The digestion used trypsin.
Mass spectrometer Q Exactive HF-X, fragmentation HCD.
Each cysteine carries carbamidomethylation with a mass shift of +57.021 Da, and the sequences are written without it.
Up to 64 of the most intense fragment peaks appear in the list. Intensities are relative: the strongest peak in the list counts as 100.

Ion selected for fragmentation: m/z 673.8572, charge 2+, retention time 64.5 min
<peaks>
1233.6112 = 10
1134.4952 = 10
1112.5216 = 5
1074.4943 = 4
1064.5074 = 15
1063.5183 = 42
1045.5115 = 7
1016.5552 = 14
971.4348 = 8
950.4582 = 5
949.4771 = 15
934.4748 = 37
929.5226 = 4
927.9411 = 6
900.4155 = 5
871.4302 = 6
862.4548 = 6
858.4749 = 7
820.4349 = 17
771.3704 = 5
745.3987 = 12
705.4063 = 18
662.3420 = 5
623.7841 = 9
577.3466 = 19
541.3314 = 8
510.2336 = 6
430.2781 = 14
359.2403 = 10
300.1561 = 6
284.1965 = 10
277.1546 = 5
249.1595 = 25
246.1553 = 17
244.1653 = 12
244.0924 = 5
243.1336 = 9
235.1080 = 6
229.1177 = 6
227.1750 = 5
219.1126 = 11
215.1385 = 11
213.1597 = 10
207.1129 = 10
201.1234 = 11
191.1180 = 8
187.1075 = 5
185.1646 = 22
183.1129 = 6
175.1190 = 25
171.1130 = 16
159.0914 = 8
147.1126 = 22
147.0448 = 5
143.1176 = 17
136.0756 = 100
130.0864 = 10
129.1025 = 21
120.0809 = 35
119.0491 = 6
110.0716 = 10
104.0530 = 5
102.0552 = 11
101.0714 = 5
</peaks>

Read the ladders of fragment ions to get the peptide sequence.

Converting the precursor at m/z 673.8572 (2+) to neutral mass gives 1345.700 Da.

y ladder as read from the C-terminus, with water plus a proton (19.018) as the base:
y1 175.1190: +156.1012 = R
y2 246.1553: +71.0363 = A
y3 359.2403: +113.0850 = L/I
y4 430.2781: +71.0378 = A
y5 577.3466: +147.0685 = F
y6 705.4063: +128.0597 = Q
y7 820.4349: +115.0286 = D
y8 934.4748: +114.0399 = N
y9 1063.5183: +129.0435 = E
Interval from the last y ion to the full peptide (MH+): 283.19 = a gap that this step does not resolve

b ions read from the N-terminal end; the starting point is a proton (1.007):
b2 171.1130: +170.1057 = a gap that fits A + V, or G + L/I (order open)
b3 284.1965: +113.0835 = L/I

Reading, N- to C-terminus: [170.1057]LENDQFALAR (unresolved stretches are given as masses). L is written for L/I.

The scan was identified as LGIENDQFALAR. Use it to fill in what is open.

LG weighs 170.106, for the gap of 170.1057.
Its calculated mass is 1345.699 Da, and the precursor gives 1345.700.

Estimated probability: 99%
Fragment annotation: y1+ (175.1190) | y2+ (246.1553) | y3+ (359.2403) | y4+ (430.2781) | y5+ (577.3466) | y6+ (705.4063) | y7+ (820.4349) | y8+ (934.4748) | y9+ (1063.5183) | b2+ (171.1130) | b3+ (284.1965) | y9-H2O+ (1045.5115) | b8-NH3+ (900.4155) | a2+ (143.1176) | int(GIE) (300.1561) | Imm-Q (101.0714) | Imm-E (102.0552) | Imm-F (120.0809)